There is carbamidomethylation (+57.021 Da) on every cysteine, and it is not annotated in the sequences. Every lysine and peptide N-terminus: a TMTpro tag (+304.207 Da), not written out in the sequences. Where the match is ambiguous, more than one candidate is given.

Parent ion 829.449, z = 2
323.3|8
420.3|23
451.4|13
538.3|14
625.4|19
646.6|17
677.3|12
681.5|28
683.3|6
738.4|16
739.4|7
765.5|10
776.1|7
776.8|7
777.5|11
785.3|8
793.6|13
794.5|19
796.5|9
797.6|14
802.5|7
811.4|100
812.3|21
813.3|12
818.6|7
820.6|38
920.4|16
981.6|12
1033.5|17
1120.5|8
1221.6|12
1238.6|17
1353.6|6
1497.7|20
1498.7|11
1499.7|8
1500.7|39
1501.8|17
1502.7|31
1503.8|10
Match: DQENELSSK - 99%
Molecular formula: C57[13C]14H118N14[15N]4O26
Calculated monoisotopic mass: 1656.8816 Da
Backbone bonds with an ion: 6 of 8
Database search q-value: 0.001
Source protein: Isoform 3 of Centromere-associated protein E (CENPE, Q02224-3)
Position in protein: 547-555
Protein's organism: Homo sapiens
Residues the ladder does not order: Q2-E3, N4-E5
Peak assignments: 820.6 precursor-H2O^2+, 420.3 b1, 625.4 y3, 1238.6 y8, 1033.5 b6, 738.4 y4, 920.4 b5, 538.3 y2, 451.4 y1, 1221.6 y8-NH3, 677.3 b3, 981.6 y6, 1120.5 b7, 739.4 y4 M+1

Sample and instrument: The material is from Homo sapiens. Recorded for this sample: strain: HEK293; material: streptavidin pulldown of cell lysate; extract: biotinylated proteins (BASU proximity labelling, streptavidin enrichment); mixed conditions: ZIKV sfRNA-BoxB or control RNA motif, Zika virus or mock infection. The digest was prepared with trypsin. Run on Q Exactive HF, fragmented with CID. Low-resolution MS/MS; allow 0.5 m/z on fragment masses.